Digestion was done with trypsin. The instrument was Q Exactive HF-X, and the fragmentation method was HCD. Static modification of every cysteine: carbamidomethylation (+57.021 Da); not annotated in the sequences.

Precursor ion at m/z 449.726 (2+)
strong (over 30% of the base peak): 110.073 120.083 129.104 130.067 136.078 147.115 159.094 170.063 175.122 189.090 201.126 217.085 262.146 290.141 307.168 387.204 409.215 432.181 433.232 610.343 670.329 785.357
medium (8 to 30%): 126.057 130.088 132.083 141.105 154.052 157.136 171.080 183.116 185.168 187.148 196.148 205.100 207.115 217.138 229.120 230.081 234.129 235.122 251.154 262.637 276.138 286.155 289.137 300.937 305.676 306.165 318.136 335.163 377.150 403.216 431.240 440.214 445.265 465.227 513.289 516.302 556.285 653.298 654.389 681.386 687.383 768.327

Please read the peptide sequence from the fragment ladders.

Given a precursor m/z of 449.726 and a charge of 2+, the neutral mass equals 897.437 Da.

y ions read from the C-terminal end; the starting point is water plus a proton (19.018):
y1 147.115: +128.097 = K
y2 262.146: +115.031 = D
y3 409.215: +147.069 = F
y4 556.285: +147.070 = F
y5 670.329: +114.044 = N
y6 785.357: +115.028 = D
The whole peptide (MH+) lies 113.09 above the last y ion, matching L/I

The peptide LDNFFDK is the match, with a theoretical mass of 897.423 Da. The masses do not tell L from I, so that choice is not read from the ladders.

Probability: 99%
Peak identities: 120.083 is imm F, 129.104 is y1-H2O+, 130.088 is y1-NH3+, 147.115 is y1+, 201.126 is a2+, 229.120 is b2+, 262.146 is y2+, 377.150 is int DNF, 409.215 is y3+, 556.285 is y4+, 653.298 is y5-NH3+, 670.329 is y5+, 768.327 is y6-NH3+, 785.357 is y6+